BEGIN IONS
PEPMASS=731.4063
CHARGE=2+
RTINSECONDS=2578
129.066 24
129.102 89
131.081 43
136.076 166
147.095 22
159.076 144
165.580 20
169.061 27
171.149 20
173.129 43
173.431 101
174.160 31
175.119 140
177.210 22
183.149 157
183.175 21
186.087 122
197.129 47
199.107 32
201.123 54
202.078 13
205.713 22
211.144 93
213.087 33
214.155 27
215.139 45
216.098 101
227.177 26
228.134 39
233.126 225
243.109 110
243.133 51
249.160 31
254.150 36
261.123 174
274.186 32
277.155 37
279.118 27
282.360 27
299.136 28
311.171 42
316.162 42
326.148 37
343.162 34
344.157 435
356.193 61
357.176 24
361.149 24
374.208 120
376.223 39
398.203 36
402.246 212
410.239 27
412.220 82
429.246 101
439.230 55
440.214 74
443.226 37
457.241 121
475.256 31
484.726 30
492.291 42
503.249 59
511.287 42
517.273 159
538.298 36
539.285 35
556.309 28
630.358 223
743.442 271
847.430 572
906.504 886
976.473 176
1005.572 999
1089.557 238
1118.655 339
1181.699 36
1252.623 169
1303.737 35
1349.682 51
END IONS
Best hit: TGGQIVYILDQVR [0.99]
Monoisotopic mass: 1460.7987 Da
Precursor mass error: -0.5 ppm
Bond coverage: 11 of 12
Stretches of unproven order: T1-G2
Peak labels:
- y1, 175.119
- y2, 274.186
- y3, 402.246
- y4, 517.273
- y5, 630.358
- y6, 743.442
- y7, 906.504
- y8, 1005.572
- y9, 1118.655
- y11, 1303.737
- b2, 159.076
- b3, 216.098
- b4, 344.157
- b5, 457.241
- b6, 556.309
- b4-H2O, 326.148
- b5-H2O, 439.230
- b5-NH3, 440.214
- b6-H2O, 538.298
- b6-NH3, 539.285
- a2, 131.081
- a4, 316.162
- a5, 429.246
- int GQ, 186.087
- int IL, 227.177
- int QV, 228.134
- int GGQ, 243.109
- int YI-CO, 249.160
- int YI, 277.155
- int DQV, 343.162
- int GGQI, 356.193
- int LDQ, 357.176
- int IVY, 376.223
- imm(Y), 136.076

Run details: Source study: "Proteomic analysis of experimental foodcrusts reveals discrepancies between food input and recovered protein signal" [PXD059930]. Digestion of the proteins employed trypsin. Precursors were fragmented using HCD; instrument: Orbitrap Fusion.